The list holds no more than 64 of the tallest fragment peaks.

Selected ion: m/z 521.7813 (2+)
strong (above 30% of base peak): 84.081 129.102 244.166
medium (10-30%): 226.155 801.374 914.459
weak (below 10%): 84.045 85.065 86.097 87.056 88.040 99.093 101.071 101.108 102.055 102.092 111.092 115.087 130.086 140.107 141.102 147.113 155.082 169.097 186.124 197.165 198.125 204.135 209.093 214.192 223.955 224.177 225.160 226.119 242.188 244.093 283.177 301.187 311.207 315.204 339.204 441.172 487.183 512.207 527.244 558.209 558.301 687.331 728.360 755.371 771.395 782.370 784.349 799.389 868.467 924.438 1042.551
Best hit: KLNES[+27.9949]QAPK (confidence 85%) or another sequence or form (confidence 15%)
Chemical formula: C44H75N13O16
Precursor error: +2.5 ppm
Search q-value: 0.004
Organism: Staphylococcus aureus
Measured neutral mass: 1041.548 Da
Residues the ladder does not order: E4-Q6
Annotation: y1-H2O (129.102); immonium K-NH3 (84.081); y2 (244.166); y7 (801.374); y8 (914.459); y2-H2O (226.155); a1 (101.108); precursor (1042.551); y1 (147.113); y3 (315.204); immonium E-H2O (84.045); immonium L/I (86.097); b7 (799.389); immonium Q (101.071); b2-H2O (224.177); b2 (242.188); b2-NH3 (225.160); y1-NH3 (130.086); y6 (687.331); immonium N (87.056); b6 (728.360); y7-NH3 (784.349); a7 (771.395); immonium E (102.055); b7-NH3 (782.370); b3-NH3 (339.204); a2 (214.192)

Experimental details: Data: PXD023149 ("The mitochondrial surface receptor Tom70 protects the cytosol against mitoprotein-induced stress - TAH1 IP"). The sample analysed here came from Saccharomyces cerevisiae. Recorded for this sample: material: cell lysate; extract: GFP-Trap immunoprecipitate. The sample was digested using trypsin. Acquired on Q Exactive HF. Fragment peaks have been charge-reduced to 1+ wherever their charge could be determined.